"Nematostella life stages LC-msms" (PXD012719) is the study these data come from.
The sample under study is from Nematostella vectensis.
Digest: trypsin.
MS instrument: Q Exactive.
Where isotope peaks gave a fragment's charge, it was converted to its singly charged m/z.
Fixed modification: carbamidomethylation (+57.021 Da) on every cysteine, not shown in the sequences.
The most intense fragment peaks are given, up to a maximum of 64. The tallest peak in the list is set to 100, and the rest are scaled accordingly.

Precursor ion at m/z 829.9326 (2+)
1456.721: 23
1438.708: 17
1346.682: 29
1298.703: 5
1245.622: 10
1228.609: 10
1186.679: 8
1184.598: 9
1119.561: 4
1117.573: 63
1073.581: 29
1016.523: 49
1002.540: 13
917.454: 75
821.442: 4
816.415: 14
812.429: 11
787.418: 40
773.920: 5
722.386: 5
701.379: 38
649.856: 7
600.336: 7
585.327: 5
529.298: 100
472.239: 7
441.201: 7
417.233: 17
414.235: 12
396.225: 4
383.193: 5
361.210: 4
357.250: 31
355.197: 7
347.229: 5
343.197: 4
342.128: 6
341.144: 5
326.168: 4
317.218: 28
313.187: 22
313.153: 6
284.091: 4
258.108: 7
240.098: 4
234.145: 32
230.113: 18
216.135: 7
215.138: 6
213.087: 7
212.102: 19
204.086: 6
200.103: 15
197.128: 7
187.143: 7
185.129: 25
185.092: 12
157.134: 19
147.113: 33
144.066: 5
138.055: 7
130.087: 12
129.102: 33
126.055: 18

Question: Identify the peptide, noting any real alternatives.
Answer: IAQTQTVTDTAPDGIK
Chance of being right: 99%

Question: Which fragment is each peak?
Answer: 129.102 -> y1-H2O; 130.087 -> y1-NH3; 147.113 -> y1; 157.134 -> a2; 185.092 -> int PD-CO; 185.129 -> b2; 200.103 -> int AQ; 212.102 -> int QT-H2O; 213.087 -> int PD; 230.113 -> int QT; 313.187 -> b3; 317.218 -> y3; 341.144 -> int APDG; 383.193 -> int PDGI; 396.225 -> b4-H2O; 414.235 -> b4; 529.298 -> y5; 600.336 -> y6; 701.379 -> y7; 816.415 -> y8; 917.454 -> y9; 1016.523 -> y10; 1117.573 -> y11; 1228.609 -> y12-NH3; 1245.622 -> y12; 1346.682 -> y13; 1456.721 -> y14-H2O

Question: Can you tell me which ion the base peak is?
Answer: m/z 529.298 represents y5, namely the last 5 residues (PDGIK), charge 1+.

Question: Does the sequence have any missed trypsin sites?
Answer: No.

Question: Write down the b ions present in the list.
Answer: b2, b3 and b4.